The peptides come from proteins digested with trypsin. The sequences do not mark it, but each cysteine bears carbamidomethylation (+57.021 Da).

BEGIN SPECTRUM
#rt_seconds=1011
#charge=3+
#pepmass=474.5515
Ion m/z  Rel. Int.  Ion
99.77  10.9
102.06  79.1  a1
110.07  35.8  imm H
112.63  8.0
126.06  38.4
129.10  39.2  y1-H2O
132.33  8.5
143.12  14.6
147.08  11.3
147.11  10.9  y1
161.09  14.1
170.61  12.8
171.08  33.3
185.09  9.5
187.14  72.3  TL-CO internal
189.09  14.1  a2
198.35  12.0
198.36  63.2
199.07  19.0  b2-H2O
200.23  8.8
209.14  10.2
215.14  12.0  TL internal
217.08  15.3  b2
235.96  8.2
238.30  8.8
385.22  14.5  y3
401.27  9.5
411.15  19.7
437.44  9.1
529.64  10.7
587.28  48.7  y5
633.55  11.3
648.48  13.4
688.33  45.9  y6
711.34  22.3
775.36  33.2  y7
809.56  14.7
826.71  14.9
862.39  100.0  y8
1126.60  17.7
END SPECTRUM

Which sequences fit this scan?
ESETLSSTSDHTK
Posterior probability: 0.99